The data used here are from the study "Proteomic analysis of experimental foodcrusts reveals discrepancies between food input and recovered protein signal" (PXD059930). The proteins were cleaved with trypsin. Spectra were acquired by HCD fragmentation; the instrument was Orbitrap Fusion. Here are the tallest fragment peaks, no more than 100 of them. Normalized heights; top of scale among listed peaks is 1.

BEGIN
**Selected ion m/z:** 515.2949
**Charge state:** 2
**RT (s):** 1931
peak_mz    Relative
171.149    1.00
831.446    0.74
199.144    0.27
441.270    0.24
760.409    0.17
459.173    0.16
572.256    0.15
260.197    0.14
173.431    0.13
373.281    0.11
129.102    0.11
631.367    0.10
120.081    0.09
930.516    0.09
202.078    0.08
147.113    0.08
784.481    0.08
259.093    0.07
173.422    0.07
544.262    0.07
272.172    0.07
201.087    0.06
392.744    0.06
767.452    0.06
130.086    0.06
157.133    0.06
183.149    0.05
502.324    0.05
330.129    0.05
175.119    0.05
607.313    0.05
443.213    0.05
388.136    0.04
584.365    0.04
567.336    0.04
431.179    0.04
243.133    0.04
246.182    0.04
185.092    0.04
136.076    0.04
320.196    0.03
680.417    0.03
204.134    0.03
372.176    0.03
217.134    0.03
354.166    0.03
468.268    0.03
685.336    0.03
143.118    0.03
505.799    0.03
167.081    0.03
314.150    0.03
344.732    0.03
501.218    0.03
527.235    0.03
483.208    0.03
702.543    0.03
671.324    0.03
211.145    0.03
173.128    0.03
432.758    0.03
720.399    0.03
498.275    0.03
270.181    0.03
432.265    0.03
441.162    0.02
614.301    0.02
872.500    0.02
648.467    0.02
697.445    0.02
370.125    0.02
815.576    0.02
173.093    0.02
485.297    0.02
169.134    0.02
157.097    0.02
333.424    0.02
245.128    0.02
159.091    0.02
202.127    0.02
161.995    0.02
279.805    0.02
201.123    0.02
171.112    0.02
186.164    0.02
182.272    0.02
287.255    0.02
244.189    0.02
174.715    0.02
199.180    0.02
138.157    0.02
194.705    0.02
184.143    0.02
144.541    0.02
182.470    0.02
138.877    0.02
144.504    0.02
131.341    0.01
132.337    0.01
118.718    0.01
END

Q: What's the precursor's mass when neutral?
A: The m/z less the proton mass (1.00728), all multiplied by 2, is 1028.575 Da.

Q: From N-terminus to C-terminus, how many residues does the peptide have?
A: The peptide is 9 residues long.

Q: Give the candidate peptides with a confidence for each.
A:
1) VVAEEELLK (prob. 0.99)

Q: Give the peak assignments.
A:
- 129.102: y1-H2O
- 130.086: y1-NH3
- 143.118: int VA-CO
- 147.113: y1
- 171.112: int VA
- 171.149: a2
- 173.093: int AE-CO
- 199.144: b2
- 201.087: int AE
- 243.133: int EL
- 259.093: int EE
- 260.197: y2
- 270.181: b3
- 330.129: int AEE
- 354.166: int EEL-H2O
- 370.125: int EEE-H2O
- 372.176: int EEL
- 373.281: y3
- 388.136: int EEE
- 459.173: int AEEE
- 485.297: y4-NH3
- 501.218: int EEEL
- 502.324: y4
- 631.367: y5
- 760.409: y6
- 831.446: y7
- 930.516: y8

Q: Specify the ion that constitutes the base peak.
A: The m/z 171.149 peak is a2, meaning the first 2 residues (VV), charge 1+, minus CO.

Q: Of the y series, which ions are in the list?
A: y1, y2, y3, y4, y5, y6, y7 and y8.

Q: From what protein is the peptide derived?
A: Ryanodine receptor 3 isoform X1 (LOC106608253, A0ABM3F158, Salmo salar), residues 3234 to 3242 (shared; other genes: 1).